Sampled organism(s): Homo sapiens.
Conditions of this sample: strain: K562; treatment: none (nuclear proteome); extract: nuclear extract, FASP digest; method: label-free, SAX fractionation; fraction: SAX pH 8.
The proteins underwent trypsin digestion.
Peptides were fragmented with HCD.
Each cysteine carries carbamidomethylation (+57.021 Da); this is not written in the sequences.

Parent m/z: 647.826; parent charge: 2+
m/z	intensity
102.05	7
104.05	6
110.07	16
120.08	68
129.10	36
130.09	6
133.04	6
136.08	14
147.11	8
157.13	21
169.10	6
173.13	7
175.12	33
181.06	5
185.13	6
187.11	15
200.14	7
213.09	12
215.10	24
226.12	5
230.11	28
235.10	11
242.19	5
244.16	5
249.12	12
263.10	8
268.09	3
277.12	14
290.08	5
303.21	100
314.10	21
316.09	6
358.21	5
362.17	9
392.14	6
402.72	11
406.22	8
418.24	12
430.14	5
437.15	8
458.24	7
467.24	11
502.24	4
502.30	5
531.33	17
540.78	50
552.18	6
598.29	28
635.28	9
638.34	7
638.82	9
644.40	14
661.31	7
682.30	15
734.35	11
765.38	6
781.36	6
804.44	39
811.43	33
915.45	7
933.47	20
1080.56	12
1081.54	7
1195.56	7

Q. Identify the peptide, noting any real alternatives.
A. VDFECILDKR
Estimated confidence: 99%

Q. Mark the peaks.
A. y1 175.12; y2 303.21; y3 418.24; y4 531.33; y5 644.40; y6 804.44; y6^2+ 402.72; y7 933.47; y7^2+ 467.24; y8 1080.56; y8^2+ 540.78; y9 1195.56; y9^2+ 598.29; b2 215.10; b3 362.17; y7-18 915.45; y7-18^2+ 458.24; a2 187.11; p-18^2+ 638.82; internal FE-28 249.12; internal DF 263.10; internal FE 277.12; internal EC 290.08; internal DFE 392.14; internal FEC 437.15; internal DFEC 552.18; imm(E) 102.05; imm(F) 120.08; imm(C(cam)) 133.04

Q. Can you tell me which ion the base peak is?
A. Identity of m/z 303.21: y2 - the last 2 residues (KR), charge 1+.

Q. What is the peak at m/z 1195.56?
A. m/z: 1195.56 | Ion: y9 | Description: the last 9 residues (DFECILDKR), charge 1+

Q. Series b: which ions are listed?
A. b2 and b3.